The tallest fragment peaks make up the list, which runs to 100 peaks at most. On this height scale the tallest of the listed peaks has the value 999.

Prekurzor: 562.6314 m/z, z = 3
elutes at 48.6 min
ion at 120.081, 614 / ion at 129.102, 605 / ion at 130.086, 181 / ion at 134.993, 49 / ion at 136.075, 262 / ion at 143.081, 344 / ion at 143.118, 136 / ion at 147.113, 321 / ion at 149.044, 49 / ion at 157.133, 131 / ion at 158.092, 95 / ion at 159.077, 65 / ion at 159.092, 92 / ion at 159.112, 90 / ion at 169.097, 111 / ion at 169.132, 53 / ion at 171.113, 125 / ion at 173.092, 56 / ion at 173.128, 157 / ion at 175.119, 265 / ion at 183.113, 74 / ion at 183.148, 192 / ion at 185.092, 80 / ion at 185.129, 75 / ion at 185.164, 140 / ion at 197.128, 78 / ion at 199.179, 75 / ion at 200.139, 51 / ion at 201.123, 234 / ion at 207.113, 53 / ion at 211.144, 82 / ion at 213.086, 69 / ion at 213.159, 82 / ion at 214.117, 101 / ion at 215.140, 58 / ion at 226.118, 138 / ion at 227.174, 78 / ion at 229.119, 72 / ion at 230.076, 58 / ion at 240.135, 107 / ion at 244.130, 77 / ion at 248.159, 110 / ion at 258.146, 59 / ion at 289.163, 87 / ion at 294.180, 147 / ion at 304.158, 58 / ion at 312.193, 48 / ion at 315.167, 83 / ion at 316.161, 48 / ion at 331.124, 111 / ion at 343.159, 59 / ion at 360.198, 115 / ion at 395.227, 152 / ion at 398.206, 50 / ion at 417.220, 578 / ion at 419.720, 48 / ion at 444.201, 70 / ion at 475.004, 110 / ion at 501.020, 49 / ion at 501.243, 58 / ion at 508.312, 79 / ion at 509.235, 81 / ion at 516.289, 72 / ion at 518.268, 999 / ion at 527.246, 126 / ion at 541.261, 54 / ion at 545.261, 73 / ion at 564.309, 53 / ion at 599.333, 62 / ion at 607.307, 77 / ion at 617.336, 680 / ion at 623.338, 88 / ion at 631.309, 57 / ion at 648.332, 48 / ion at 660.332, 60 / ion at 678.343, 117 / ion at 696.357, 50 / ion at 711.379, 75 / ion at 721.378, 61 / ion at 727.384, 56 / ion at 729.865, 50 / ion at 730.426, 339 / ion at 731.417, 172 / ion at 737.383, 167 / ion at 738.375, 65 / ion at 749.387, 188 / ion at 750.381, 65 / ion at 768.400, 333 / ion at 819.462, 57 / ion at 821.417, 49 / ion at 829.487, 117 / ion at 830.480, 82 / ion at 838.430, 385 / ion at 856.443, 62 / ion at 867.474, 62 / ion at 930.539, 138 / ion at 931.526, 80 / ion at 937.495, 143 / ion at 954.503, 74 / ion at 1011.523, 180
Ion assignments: 147.113 [y1], 248.159 [y2], 395.227 [y3], 508.312 [y4], 623.338 [y5], 737.383 [y6], 838.430 [y7], 419.720 [y7++], 937.495 [y8], 244.130 [b2], 607.307 [b5], 304.158 [b5++], 678.343 [b6], 749.387 [b7], 129.102 [y1-H2O], 130.086 [y1-NH3], 226.118 [b2-H2O], 660.332 [b6-H2O], 315.167 [int VTN], 331.124 [int TND], 343.159 [int NDI], 120.081 [imm. F], 136.075 [imm. Y]
Assignment: DKYSLAAVTNDIFTK, firm
Modified residues: none
Monoisotopic mass: 1684.8672 Da
Error: +3.1 ppm
Matched intensity: 30%
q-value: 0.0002
Measured neutral mass: 1684.872 Da
Stretches of unproven order: D1-K2, Y3-L5

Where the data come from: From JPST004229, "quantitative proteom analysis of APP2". The sample was taken from Arabidopsis thaliana. The study examines how Rubisco large subunit (RbcL) in Arabidopsis is processed at its N-terminus by chloroplast aminopeptidases (MetAP1C, AMPP2) and the acetyltransferase GNAT7. It asks how disrupting this pathway affects Rubisco assembly, stimulation and stability. This dataset is a quantitative proteome analysis related to AMPP2. The digest was prepared with trypsin. The measurements used Orbitrap Exploris 480 as the mass spectrometer and HCD for fragmentation.